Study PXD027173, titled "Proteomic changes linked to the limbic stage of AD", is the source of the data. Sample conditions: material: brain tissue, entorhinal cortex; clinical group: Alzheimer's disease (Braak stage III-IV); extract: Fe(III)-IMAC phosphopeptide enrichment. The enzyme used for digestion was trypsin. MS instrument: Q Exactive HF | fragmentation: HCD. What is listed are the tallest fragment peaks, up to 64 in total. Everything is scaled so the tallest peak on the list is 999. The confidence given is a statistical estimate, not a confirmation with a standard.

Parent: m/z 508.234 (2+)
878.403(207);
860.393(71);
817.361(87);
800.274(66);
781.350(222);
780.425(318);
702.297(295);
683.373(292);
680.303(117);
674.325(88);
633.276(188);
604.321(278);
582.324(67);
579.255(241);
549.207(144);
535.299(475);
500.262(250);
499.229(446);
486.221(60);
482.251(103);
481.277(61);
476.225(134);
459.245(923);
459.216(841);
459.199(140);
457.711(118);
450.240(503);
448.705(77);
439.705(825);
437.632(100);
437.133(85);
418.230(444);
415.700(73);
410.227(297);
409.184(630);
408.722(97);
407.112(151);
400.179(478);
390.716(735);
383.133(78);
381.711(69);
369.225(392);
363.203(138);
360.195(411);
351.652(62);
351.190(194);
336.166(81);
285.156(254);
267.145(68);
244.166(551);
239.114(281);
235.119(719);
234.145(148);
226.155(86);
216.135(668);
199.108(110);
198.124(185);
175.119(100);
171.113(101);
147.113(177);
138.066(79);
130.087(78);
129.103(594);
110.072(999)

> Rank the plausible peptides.
HPPVS(ph)PSSK
Match probability: 98%

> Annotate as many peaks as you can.
m/z 110.072: H immonium
m/z 129.103: y1-H2O
m/z 130.087: y1-NH3
m/z 147.113: y1
m/z 216.135: y2-H2O
m/z 234.145: y2
m/z 235.119: b2
m/z 390.716: y8-H3PO4++
m/z 418.230: y4
m/z 439.705: y8++
m/z 459.245: p-H3PO4++
m/z 499.229: p-H2O++
m/z 500.262: b5-H3PO4
m/z 683.373: y7-H3PO4
m/z 780.425: y8-H3PO4
m/z 781.350: y7
m/z 860.393: y8-H2O
m/z 878.403: y8

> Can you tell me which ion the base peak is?
m/z 110.072: H immonium, the immonium ion of histidine.

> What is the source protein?
Ankyrin-2 (ANK2, Q01484), residues 1842 to 1850.

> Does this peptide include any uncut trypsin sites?
No.